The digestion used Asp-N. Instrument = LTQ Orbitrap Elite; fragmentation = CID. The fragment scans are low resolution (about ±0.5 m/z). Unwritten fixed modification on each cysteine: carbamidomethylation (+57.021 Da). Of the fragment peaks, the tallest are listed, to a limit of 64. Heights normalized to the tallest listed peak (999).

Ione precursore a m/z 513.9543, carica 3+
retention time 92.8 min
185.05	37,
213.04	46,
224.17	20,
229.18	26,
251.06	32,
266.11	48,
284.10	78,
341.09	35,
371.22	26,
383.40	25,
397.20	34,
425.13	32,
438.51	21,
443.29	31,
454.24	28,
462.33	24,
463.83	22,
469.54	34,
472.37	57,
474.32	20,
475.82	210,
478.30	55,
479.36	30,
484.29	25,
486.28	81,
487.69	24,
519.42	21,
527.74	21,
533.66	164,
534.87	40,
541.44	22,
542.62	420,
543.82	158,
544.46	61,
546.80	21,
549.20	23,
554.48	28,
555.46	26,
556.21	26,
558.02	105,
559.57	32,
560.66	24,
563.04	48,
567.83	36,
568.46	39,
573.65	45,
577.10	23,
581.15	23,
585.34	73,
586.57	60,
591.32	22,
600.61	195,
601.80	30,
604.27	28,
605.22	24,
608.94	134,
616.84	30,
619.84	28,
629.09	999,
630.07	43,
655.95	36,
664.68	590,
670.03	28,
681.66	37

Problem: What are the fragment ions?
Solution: 472.37 y4, 585.34 y5, 486.28 y8++, 600.61 y10++, 629.09 y11++, 664.68 y12++, 475.82 y13+++, 213.04 b2, 284.10 b3, 341.09 b4

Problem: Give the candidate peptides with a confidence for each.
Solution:
1) DPAGLDRTELLRLA [0.99]

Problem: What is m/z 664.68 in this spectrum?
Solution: m/z 664.68: y12++, the last 12 residues (AGLDRTELLRLA), charge 2+.